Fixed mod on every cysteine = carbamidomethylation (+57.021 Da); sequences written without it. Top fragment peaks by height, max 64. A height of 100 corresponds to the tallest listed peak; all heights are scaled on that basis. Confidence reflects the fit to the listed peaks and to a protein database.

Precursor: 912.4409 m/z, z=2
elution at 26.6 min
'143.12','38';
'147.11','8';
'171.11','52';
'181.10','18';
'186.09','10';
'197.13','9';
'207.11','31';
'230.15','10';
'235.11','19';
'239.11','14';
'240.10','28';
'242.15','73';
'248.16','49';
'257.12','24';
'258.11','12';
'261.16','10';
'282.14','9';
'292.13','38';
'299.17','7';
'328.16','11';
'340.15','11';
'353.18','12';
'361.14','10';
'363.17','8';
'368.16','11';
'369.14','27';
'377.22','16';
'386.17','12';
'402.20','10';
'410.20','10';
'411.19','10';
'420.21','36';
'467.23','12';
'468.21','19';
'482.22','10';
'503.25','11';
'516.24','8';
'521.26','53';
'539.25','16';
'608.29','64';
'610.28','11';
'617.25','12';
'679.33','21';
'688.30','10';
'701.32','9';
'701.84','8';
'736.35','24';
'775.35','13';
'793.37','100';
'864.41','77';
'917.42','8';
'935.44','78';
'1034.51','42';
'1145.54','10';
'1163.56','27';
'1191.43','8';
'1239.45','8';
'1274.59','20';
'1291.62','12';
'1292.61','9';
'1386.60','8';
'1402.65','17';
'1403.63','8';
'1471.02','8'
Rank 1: GIAYQQEVAAGGASTGDTK - 99%
Mods: none
Precursor mass error: -1.4 ppm
Intensity explained: 77%
Bond coverage: 15 of 18
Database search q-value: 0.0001
From protein: 1,3-beta-glucanosyltransferase (MMYC01_206132, A0A175W1J3)
Location: 44-62
Taxon: Madurella mycetomatis
Residues whose order the peaks leave open: G1-I2, Y4-Q5, G16-D17
Peak assignments:
| m/z | ion |
|---|---|
| 143.12 | a2 |
| 147.11 | y1 |
| 171.11 | b2 |
| 186.09 | int AGG |
| 207.11 | int AY-CO |
| 230.15 | y2-H2O |
| 235.11 | int AY |
| 240.10 | int QE-H2O |
| 242.15 | b3 |
| 248.16 | y2 |
| 257.12 | int QQ |
| 258.11 | int QE |
| 292.13 | int YQ |
| 299.17 | int VAAG |
| 361.14 | int STGD |
| 363.17 | int AYQ |
| 368.16 | int QQE-H2O |
| 386.17 | int QQE |
| 402.20 | y4-H2O |
| 420.21 | y4 |
| 503.25 | y5-H2O |
| 516.24 | b5-NH3 |
| 521.26 | y5 |
| 608.29 | y6 |
| 679.33 | y7 |
| 736.35 | y8 |
| 775.35 | y9-H2O |
| 793.37 | y9 |
| 864.41 | y10 |
| 935.44 | y11 |
| 1034.51 | y12 |
| 1145.54 | b12 |
| 1163.56 | y13 |
| 1274.59 | y14-NH3 |
| 1291.62 | y14 |
| 1402.65 | y15-NH3 |

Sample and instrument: Biological source: Madurella mycetomatis. Experimental condition: strain: MM55; material: mycelia; treatment: iron limitation; time: 7 days; medium: iron-deplete yeast nitrogen base with glucose and glutamine, pH 6.5; extract: SDS lysate, FASP tryptic digest. For digestion, trypsin was used. Instrument: Q Exactive; fragmentation: HCD.